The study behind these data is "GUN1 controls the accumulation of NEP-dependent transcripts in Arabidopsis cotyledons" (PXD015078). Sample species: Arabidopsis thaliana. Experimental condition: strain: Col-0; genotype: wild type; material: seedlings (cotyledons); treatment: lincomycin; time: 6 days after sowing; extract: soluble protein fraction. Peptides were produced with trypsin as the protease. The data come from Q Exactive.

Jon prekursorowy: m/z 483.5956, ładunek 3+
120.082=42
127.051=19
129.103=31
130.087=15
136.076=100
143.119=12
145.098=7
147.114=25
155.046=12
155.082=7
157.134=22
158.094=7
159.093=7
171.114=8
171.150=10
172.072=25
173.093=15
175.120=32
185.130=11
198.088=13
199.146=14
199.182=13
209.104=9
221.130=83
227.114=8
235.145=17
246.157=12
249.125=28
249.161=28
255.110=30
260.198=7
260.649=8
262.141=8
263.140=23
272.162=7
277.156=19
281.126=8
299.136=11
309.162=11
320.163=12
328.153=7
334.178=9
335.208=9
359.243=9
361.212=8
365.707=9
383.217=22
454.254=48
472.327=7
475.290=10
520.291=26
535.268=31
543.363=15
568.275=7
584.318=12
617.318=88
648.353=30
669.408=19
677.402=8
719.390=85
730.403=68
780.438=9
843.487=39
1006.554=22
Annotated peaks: 175.120 is y1 +R | 246.157 is y2 +A | 383.217 is y3 +H | 454.254 is y4 +A | 617.318 is y5 +Y | 309.162 is y5++ | 730.403 is y6 +L | 365.707 is y6++ | 843.487 is y7 +L | 1006.554 is y8 +Y | 172.072 is b2 +GN | 158.094 is y1-NH3 | 155.046 is b2-NH3 | 255.110 is b3-H2O | 272.162 is internal TAV | 334.178 is internal AVY | 136.076 is imm Y
Ranking:
* GNTAVYLLYAHAR (very high, 99%)
Theoretical neutral mass: 1447.7572 Da
Precursor mass error: +5.4 ppm
Explained intensity: 39%
Bond coverage: 9 of 12